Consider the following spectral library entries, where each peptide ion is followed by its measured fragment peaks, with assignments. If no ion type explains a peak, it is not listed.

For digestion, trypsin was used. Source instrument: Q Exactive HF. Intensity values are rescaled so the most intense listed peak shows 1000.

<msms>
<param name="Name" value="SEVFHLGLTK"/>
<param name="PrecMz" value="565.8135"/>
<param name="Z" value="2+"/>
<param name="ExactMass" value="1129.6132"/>
<mz>84.05 84.08 86.10 102.06 110.07 120.08 129.10 130.09 147.11 187.14 189.09 215.14 217.08 230.15 248.16 251.15 285.13 316.15 334.71 384.20 398.22 408.24 418.27 421.26 455.24 457.78 522.30 531.35 668.41 713.36 770.38 815.48 914.55</mz>
<i>68 297 898 56 251 191 321 234 279 98 573 58 1000 63 199 74 137 185 176 118 74 102 244 59 65 103 67 293 371 60 94 370 238</i>
<assignment>"immonium E-H2O" "immonium K-NH3" "immonium L/I" "immonium E" "immonium H" "immonium F" "y1-H2O+" "y1-NH3+" "y1+" "internal LT-CO" "a2+" "internal LT" "b2+" "y2-H2O+" "y2+" "internal HL" "internal FH" "b3+" "y6++" "internal VFH" "internal FHL" "y7++" "y4+" "internal HLGL" "internal FHLG" "y8++" "y9++" "y5+" "y6+" "b6+" "b7+" "y7+" "y8+"</assignment>
</msms>
Confidence: 99%

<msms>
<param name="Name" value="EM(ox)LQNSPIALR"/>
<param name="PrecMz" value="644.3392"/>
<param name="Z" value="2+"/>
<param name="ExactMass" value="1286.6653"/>
<mz>101.07 102.06 157.13 158.09 167.08 175.12 183.15 185.09 185.13 211.14 213.09 242.15 259.08 277.09 282.18 288.20 359.24 372.16 389.19 390.17 569.38 656.41 752.44 753.43 770.45 880.50 881.49 898.51 994.57 1011.60</mz>
<i>103 75 131 33 208 383 108 95 62 52 194 172 710 325 54 109 265 205 70 70 560 465 57 163 1000 62 319 606 88 724</i>
<assignment>"immonium Q" "a1+" "internal IA-CO" "y1-NH3+" "internal SP-H2O" "y1+" "internal PI-CO" "internal SP" "internal IA" "internal PI" "b2-CH4SO+" "internal LQ" "b2-H2O+" "b2+" "internal PIA" "y2+" "y3+" "b3-H2O+" "internal M(ox)LQ" "b3+" "y5+" "y6+" "y7-H2O+" "y7-NH3+" "y7+" "y8-H2O+" "y8-NH3+" "y8+" "y9-NH3+" "y9+"</assignment>
</msms>
Confidence: 99%

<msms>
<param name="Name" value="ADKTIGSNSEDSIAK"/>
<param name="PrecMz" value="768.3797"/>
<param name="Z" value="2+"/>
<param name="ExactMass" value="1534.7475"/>
<mz>129.10 130.09 147.11 218.15 244.13 297.15 315.17 331.23 398.20 416.21 418.27 501.30 511.29 529.30 533.29 749.36 863.42 950.45 989.45 1007.47 1120.55 1203.59 1221.60</mz>
<i>1000 71 175 272 61 119 172 42 272 319 162 40 50 57 58 42 39 117 39 629 313 39 267</i>
<assignment>"y1-H2O+" "y1-NH3+" "y1+" "y2+" "internal DK" "b3-H2O+" "b3+" "y3+" "b4-H2O+" "b4+" "y4+" "a5+" "b5-H2O+" "b5+" "y5+" "y7+" "y8+" "y9+" "y10-H2O+" "y10+" "y11+" "y12-H2O+" "y12+"</assignment>
</msms>
Confidence: 99%

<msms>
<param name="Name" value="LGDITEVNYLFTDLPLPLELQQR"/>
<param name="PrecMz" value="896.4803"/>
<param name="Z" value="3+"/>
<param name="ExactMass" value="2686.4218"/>
<mz>211.14 217.08 278.11 286.14 303.18 330.16 340.19 346.14 364.15 371.23 377.18 391.20 399.22 431.24 442.25 443.25 453.27 477.24 500.27 544.32 611.30 629.32 673.36 710.37 728.38 786.45 825.40 842.42 865.48 866.47 883.50 987.47 988.46 996.58 1005.49 1076.60 1093.64 1100.56 1118.58 1206.71 1321.74 1422.79 1481.71</mz>
<i>114 11 20 108 14 41 50 40 47 64 16 42 12 41 166 14 17 40 14 138 14 33 152 17 69 112 40 58 12 43 935 38 59 87 124 18 1000 32 97 52 51 33 48</i>
<assignment>"internal LP" "internal TD" "internal NY" "b3+" "y2+" "internal DIT" "internal PLE" "internal FTD-H2O" "internal FTD" "a4+" "internal VNY" "internal NYL" "b4+" "y3+" "y7++" "internal ITEV" "internal LPLE" "internal LFTD" "b5+" "y4+" "b6-H2O+" "b6+" "y5+" "b7-H2O+" "b7+" "y6+" "b8-NH3+" "b8+" "y7-H2O+" "y7-NH3+" "y7+" "b9-H2O+" "b9-NH3+" "y8+" "b9+" "y9-NH3+" "y9+" "b10-H2O+" "b10+" "y10+" "y11+" "y12+" "b13+"</assignment>
</msms>
Confidence: 99%

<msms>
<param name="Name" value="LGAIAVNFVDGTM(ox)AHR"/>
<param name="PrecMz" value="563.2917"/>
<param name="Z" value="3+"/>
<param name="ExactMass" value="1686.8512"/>
<mz>120.08 143.12 171.11 175.12 242.15 256.17 285.16 312.18 313.19 361.19 383.21 466.26 525.25 530.25 573.26 582.27 624.32 667.32 688.32 739.35 785.33 803.35 838.42 902.42 985.49 1049.48 1099.53 1163.53</mz>
<i>746 427 1000 346 772 106 241 90 300 191 131 66 70 99 78 93 432 71 433 684 76 845 385 462 190 197 309 269</i>
<assignment>"immonium F" "a2+" "b2+" "y1+" "b3+" "internal AIA" "internal AVN" "y2+" "internal GAIA" "internal VNF" "y3+" "y4-CH4SO+" "y9++" "y4+" "y10-H2O++" "y10++" "y6-CH4SO+" "y12++" "y6+" "y7-CH4SO+" "y7-H2O+" "y7+" "y8-CH4SO+" "y8+" "y9-CH4SO+" "y9+" "y10-CH4SO+" "y10+"</assignment>
</msms>
Confidence: 99%

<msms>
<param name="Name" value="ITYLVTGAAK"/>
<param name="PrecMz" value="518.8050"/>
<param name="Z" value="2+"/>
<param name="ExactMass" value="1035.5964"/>
<mz>72.08 74.06 84.08 86.10 129.10 130.09 136.08 147.11 159.08 185.17 187.14 197.13 200.14 201.12 212.10 213.16 215.14 218.15 230.11 237.12 249.16 265.12 277.15 289.19 301.15 329.18 346.21 360.19 376.22 378.20 447.26 477.27 528.32 546.33 659.41 822.47 905.51 923.52</mz>
<i>102 51 79 1000 130 25 507 79 23 32 351 91 13 35 27 26 152 84 62 119 141 58 84 52 39 11 141 89 25 60 303 14 13 331 239 297 11 137</i>
<assignment>"immonium V" "immonium T" "immonium K-NH3" "immonium L/I" "y1-H2O+" "y1-NH3+" "immonium Y" "y1+" "internal TG" "internal LV-CO" "a2+" "b2-H2O+" "y2-H2O+" "y2-NH3+" "internal TGA-H2O" "internal LV" "b2+" "y2+" "internal TGA" "internal TY-CO" "internal YL-CO" "internal TY" "internal YL" "y3+" "internal TGAA" "y4-NH3+" "y4+" "b3-H2O+" "internal YLV" "b3+" "y5+" "internal TYLV" "y6-H2O+" "y6+" "y7+" "y8+" "y9-H2O+" "y9+"</assignment>
</msms>
Confidence: 99%